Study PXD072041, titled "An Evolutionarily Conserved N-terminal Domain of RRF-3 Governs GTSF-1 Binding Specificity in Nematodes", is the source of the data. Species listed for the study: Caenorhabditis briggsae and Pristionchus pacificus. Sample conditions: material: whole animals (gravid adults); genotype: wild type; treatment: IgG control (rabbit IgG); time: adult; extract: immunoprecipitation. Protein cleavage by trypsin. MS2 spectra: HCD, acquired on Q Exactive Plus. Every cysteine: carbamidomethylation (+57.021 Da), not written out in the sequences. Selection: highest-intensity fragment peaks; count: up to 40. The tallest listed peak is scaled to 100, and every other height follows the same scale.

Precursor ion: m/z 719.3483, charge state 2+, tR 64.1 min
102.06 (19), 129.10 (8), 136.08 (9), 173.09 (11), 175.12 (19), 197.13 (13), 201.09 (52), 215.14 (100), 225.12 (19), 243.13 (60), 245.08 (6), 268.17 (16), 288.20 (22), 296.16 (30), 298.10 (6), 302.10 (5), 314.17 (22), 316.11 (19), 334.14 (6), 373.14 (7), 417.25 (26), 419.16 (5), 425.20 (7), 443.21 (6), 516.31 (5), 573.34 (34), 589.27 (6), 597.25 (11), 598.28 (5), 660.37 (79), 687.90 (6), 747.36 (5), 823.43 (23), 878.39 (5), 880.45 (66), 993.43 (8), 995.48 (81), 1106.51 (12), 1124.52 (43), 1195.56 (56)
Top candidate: ELAEDGYSGVEIR 0.99
Formula: C61H96N16O24 | Calculated mass: 1436.6783 Da | Share of listed intensity explained: 92% | Source protein: 40S ribosomal protein S3 (WBGene00114199, A0A454XWB4) | Residues: 30-42 | Observed mass: 1436.682 Da | Order not fixed by the main ion series: E1-L2
Ion assignments:
m/z 215.14: a_2
m/z 995.48: y_9
m/z 660.37: y_6
m/z 880.45: y_8
m/z 243.13: b_2
m/z 1195.56: y_11
m/z 201.09: AE internal
m/z 1124.52: y_10
m/z 573.34: y_5
m/z 296.16: b_3-H2O
m/z 417.25: y_3
m/z 823.43: y_7
m/z 288.20: y_2
m/z 314.17: b_3
m/z 102.06: a_1
m/z 225.12: b_2-H2O
m/z 175.12: y_1
m/z 316.11: AED internal
m/z 1106.51: y_10-H2O
m/z 597.25: b_6-H2O
m/z 173.09: AE-CO internal
m/z 136.08: Y immonium
m/z 425.20: b_4-H2O
m/z 373.14: AEDG internal
m/z 443.21: b_4
m/z 298.10: AED-H2O internal
m/z 245.08: ED internal
m/z 589.27: y_11-H2O++
m/z 516.31: y_4
m/z 302.10: EDG internal
m/z 598.28: y_11++